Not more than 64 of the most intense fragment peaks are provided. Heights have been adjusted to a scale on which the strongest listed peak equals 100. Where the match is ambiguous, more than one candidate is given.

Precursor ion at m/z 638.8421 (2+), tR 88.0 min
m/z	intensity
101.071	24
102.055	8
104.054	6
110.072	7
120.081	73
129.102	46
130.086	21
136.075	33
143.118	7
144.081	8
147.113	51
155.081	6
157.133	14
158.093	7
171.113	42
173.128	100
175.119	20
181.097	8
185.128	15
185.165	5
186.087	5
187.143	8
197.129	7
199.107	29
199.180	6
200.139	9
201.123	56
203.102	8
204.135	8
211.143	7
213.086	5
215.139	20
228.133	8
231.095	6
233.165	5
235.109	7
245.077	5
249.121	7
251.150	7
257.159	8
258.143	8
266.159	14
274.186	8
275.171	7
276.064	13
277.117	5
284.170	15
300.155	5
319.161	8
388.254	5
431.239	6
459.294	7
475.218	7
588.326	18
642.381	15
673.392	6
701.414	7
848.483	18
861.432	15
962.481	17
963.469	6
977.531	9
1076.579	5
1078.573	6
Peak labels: 147.113: y1 +K; 275.171: y2 +Q; 388.254: y3 +L; 459.294: y4 +A; 588.326: y5 +E; 701.414: y6 +I; 848.483: y7 +F; 977.531: y8 +E; 1078.573: y9 +T; 199.107: b2 +TP; 300.155: b3 +T; 129.102: y1-H2O; 130.086: y1-NH3; 257.159: y2-H2O; 258.143: y2-NH3; 181.097: b2-H2O; 171.113: a2; 475.218: int PTEF; 101.071: immonium Q; 102.055: immonium E; 120.081: immonium F
Proposed peptide: TPTEFIEALQK
Confidence in the match: confident, 99%
Chemical formula: C58H93N13O19 | Error: -1.1 ppm | Matched intensity: 43% | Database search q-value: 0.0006 | Precursor neutral mass: 1275.670 Da

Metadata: Conditions of this sample: organism: human gut metagenome; material: feces. The proteins underwent trypsin digestion. Measurements were performed with Q Exactive HF as the instrument.